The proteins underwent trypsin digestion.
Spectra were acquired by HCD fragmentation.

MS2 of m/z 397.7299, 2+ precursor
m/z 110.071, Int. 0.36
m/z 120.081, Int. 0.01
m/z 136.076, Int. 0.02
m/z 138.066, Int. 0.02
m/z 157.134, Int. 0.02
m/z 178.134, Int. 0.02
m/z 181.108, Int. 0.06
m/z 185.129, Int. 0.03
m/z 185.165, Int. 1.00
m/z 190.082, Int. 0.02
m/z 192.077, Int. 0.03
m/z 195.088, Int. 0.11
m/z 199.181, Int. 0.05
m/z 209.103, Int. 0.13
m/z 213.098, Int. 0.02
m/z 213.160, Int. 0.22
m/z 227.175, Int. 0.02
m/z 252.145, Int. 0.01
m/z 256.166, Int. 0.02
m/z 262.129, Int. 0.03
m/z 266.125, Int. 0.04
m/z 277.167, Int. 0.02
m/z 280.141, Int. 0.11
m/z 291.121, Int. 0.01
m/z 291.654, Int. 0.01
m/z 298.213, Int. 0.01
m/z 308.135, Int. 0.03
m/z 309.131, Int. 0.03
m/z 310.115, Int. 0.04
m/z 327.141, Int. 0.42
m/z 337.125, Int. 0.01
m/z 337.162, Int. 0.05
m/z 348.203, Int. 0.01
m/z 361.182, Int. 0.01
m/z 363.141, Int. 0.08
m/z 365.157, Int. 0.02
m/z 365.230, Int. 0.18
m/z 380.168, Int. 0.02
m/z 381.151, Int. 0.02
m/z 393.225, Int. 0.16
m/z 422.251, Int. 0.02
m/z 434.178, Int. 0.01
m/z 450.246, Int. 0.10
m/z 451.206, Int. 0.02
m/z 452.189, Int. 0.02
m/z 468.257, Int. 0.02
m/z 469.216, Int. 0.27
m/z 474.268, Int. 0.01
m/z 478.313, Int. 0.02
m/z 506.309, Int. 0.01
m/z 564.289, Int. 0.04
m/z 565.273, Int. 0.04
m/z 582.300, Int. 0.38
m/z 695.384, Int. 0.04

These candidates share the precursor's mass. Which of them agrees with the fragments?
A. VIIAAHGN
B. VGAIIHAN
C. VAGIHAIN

Option A.

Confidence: secure
Interpreted peaks: y2 at 190.082, y3 at 327.141, y5 at 469.216, y6 at 582.300, y6²⁺ at 291.654, y7 at 695.384, b2 at 213.160, y3-H2O at 309.131, y3-NH3 at 310.115, y4-H2O at 380.168, y4-NH3 at 381.151, y5-NH3 at 452.189, y6-NH3 at 565.273, a2 at 185.165, internal IA-CO at 157.134, internal AH-CO at 181.108, internal IA at 185.129, internal HG at 195.088, internal II-CO at 199.181, internal AH at 209.103, internal II at 227.175, internal IAA at 256.166, internal AHG at 266.125, internal AAH at 280.141, internal IIA at 298.213, internal AAHG at 337.162, internal IAAH at 393.225, Imm-H at 110.071